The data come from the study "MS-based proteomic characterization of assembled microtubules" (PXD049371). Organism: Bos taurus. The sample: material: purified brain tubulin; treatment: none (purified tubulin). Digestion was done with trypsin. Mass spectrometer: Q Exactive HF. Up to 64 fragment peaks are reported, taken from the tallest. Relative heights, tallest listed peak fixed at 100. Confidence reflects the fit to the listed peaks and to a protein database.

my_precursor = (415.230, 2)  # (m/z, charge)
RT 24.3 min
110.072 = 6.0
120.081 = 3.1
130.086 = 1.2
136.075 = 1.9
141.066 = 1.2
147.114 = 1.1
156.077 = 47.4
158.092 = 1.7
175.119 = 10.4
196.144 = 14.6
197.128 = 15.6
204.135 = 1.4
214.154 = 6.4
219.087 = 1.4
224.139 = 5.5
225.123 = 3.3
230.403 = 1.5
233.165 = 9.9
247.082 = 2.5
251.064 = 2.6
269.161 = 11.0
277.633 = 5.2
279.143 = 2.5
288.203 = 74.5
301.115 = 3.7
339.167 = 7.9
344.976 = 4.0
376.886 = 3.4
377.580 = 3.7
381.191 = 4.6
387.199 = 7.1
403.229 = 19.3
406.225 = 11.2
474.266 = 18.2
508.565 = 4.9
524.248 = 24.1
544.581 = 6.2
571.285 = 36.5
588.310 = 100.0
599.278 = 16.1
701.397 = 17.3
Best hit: QLNADLR, secure
PTMs: none; Calculated monoisotopic mass: 828.4454 Da; Explained intensity: 65%; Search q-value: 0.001; Specificity: one end was not made by the enzyme
Annotated peaks: y1 +R 175.12, y2 +L 288.20, y3 +D 403.23, y4 +A 474.27, y5 +N 588.31, y6 +L 701.40, y1-NH3 158.09, y5-NH3 571.29, b2-H2O 224.14, b2-NH3 225.12, b3-NH3 339.17, b5-H2O 524.25, a2 214.15, precursor-H2O^2 406.23, internal NAD 301.12